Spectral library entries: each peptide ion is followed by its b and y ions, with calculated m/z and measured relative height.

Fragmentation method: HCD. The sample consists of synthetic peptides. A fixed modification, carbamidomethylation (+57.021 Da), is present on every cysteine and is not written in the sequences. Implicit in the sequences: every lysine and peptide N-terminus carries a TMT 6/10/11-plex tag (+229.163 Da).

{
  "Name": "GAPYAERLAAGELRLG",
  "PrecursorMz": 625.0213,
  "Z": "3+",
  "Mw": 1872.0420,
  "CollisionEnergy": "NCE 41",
  "m_z": [189.123,345.224,358.229,458.309,487.766,528.320,544.309,579.827,615.346,618.345,628.359,643.856,644.373,689.382,708.378,715.410,758.418,764.920,786.447,818.425,899.531],
  "intensity": [15,6,38,90,25,23,5,10,16,45,5,24,49,40,100,43,9,22,60,17,38],
  "label": ["y2+","y3+","b2+","y4+","b7++","y10++","b8++","b9++","b10++","b4+","y12++","b11++","y6+","b5+","b12++","y7+","y14++","b13++","y8+","b6+","y9+"]
}

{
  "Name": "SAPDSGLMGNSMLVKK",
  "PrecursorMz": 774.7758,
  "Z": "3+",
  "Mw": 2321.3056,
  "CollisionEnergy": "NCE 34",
  "m_z": [317.202,367.270,376.276,388.239,416.805,473.347,538.867,582.383,600.319,639.404,667.915,687.351,733.435,744.373,818.488,832.602,857.457,862.004,945.686,968.044,974.026,988.497,1003.563,1076.727],
  "intensity": [60,10,100,90,20,20,20,20,70,10,40,10,20,40,10,30,50,60,30,70,20,20,30,10],
  "label": ["b1+","y2++","y1+","b2+","y3++","y4++","y5++","y6++","b4+","y7++","y8++","b5+","y9++","b6+","y11++","y3+","b7+","y12++","y4+","y14++","b15++","b8+","y15++","y5+"]
}

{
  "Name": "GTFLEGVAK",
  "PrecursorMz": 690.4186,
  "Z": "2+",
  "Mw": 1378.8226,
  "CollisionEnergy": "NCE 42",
  "m_z": [287.192,376.276,388.239,447.313,535.308,546.381,603.403,648.392,732.445,777.434,834.456,845.529,933.524,992.598,1004.561,1093.646],
  "intensity": [50,88,97,82,100,16,60,52,31,48,64,15,23,5,9,2],
  "label": ["b1+","y1+","b2+","y2+","b3+","y3+","y4+","b4+","y5+","b5+","b6+","y6+","b7+","y7+","b8+","y8+"]
}

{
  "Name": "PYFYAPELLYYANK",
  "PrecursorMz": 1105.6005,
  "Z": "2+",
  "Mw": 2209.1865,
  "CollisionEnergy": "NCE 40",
  "m_z": [327.223,376.276,490.286,561.356,637.355,724.419,800.418,871.455,887.482,1000.567,1097.551,1210.635,1339.746],
  "intensity": [6,45,81,33,100,29,74,42,13,5,15,5,5],
  "label": ["b1+","y1+","b2+","y3+","b3+","y4+","b4+","b5+","y5+","y6+","b7+","b8+","y9+"]
}

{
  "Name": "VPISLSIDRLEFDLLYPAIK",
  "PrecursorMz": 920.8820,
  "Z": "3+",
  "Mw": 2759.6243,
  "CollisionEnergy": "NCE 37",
  "m_z": [329.239,376.276,410.760,426.291,489.360,539.375,560.397,605.871,626.407,657.450,726.935,739.492,820.513,826.524,854.006,857.982,911.519,914.525,933.597,939.608,971.067,1011.577,1046.681,1052.598,1054.635,1068.119,1101.125,1111.635,1136.643,1161.708,1168.177,1216.704,1308.776,1437.819,1550.903,1714.958],
  "intensity": [100,44,2,2,20,6,7,7,4,81,6,6,22,3,24,41,1,13,8,3,15,4,20,15,7,2,3,9,4,2,3,82,3,2,3,2],
  "label": ["b1+","y1+","y5++","b2+","y2+","b3+","y3+","b9++","b4+","y4+","b11++","b5+","y5+","b6+","y12++","b13++","y13++","b14++","y6+","b7+","b15++","y15++","y7+","b16++","b8+","y16++","b17++","y17++","b18++","y8+","y18++","y19++","y9+","y10+","y11+","b13+"]
}

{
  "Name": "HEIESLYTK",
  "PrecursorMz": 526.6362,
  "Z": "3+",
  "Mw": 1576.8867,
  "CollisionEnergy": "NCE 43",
  "m_z": [184.118,248.639,305.182,367.229,369.703,376.276,413.219,477.323,496.272,609.356,640.387,738.398,753.471,825.430,840.503,938.514],
  "intensity": [4,26,16,59,18,59,9,90,100,22,39,20,3,15,3,2],
  "label": ["b1++","b2++","b3++","b1+","b4++","y1+","b5++","y2+","b2+","b3+","y3+","b4+","y4+","b5+","y5+","b6+"]
}